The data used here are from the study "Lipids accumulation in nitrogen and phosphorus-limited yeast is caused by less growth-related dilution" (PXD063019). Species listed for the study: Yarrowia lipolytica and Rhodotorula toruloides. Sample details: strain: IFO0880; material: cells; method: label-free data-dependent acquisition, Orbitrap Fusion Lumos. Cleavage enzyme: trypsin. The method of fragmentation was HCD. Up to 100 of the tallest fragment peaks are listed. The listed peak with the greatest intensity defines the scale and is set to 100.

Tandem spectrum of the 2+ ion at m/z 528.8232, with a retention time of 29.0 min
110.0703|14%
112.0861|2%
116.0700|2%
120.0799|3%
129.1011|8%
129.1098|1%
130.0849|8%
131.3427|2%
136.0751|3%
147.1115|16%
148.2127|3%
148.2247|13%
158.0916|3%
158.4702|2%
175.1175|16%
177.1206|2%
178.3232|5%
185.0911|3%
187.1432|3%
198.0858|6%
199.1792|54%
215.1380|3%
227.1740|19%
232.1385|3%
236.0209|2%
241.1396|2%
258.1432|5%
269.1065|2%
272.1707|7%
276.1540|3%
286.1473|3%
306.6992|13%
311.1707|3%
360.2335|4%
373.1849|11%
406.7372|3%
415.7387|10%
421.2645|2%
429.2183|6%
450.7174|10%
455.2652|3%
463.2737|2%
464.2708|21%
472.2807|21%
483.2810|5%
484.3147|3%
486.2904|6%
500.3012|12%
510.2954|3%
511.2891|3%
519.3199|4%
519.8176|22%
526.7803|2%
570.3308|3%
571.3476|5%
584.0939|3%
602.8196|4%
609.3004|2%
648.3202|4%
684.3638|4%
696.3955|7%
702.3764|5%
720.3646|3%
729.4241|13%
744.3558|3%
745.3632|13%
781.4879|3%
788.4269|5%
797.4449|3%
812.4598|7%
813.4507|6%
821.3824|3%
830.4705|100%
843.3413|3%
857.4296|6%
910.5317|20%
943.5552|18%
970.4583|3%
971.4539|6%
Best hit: LLTSRPLEK (secure, 99%)
Mods: none
Molecular formula: C47H85N13O14
Theoretical neutral mass: 1055.6339 Da
Mass error: -1.9 ppm
Precursor neutral mass: 1055.632 Da
Order taken from the database: S4-R5, P6-L7
Identified fragments: 112.0861 R-17 immonium, 129.1011 y1-18, 130.0849 y1-17, 147.1115 y1, 187.1432 internal LT-28, 199.1792 a2, 215.1380 internal LT, 227.1740 b2, 258.1432 y2-18, 276.1540 y2, 406.7372 y7-18(2+), 415.7387 y7(2+), 463.2737 y8-18(2+), 472.2807 y8(2+), 486.2904 y4, 519.8176 parent-18(2+), 571.3476 b5, 729.4241 y6, 781.4879 b7, 812.4598 y7-18, 813.4507 y7-17, 830.4705 y7, 910.5317 b8, 943.5552 y8